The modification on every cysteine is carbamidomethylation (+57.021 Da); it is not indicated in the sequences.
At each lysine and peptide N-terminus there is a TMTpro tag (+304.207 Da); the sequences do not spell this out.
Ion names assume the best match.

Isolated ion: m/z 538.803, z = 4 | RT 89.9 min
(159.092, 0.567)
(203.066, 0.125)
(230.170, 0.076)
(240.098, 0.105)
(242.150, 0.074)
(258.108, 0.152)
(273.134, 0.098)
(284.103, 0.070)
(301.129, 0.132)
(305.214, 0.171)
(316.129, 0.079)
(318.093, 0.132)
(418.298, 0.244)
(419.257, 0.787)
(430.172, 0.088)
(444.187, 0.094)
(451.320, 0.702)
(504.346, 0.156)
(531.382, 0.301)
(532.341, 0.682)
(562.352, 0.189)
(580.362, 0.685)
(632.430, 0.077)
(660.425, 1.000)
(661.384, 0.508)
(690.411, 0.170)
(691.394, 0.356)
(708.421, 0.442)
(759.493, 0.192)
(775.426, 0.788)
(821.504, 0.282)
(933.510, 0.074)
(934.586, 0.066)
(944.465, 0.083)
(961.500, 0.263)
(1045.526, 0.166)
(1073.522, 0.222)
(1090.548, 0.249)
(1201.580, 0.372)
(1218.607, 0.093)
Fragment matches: y1 (451.320); y2 (580.362); y3 (708.421); y4 (821.504); y5 (934.586); b1 (419.257); b2 (532.341); b3 (661.384); b4 (775.426); b5 (961.500); b6 (1090.548); b7 (1218.607); y2-18 (562.352); y3-18 (690.411); y3-17 (691.394); b6-17 (1073.522); b7-17 (1201.580); a2 (504.346); a5 (933.510); internal-EQ-18 (240.098); internal-QI (242.150); internal-EQ (258.108); internal-NW-28 (273.134); internal-NW (301.129); internal-WE (316.129); internal-ENW (430.172); internal-WEQ (444.187); imm(W) (159.092); cleaved tag (305.214)
Peptide: NLENWEQILQEK - firm, 99%
PTMs: only the fixed ones | Formula: C84[13C]14H156N20[15N]4O29 | Cleavages seen: 11 of 11 | Protein: Dmx-like 2 (Dmxl2, F1M3W5) | Precursor neutral mass: 2151.183 Da | Residues the ladder does not order: none

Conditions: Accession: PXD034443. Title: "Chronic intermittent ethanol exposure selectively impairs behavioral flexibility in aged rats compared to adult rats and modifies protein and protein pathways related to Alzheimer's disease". Taxon: Rattus norvegicus. Conditions of this sample: material: hippocampus; time: aged (70 weeks old at start); tmt mix: ethanol gavage and water gavage rats; fraction: 2. The protease here was trypsin. The instrument used was Q Exactive HF.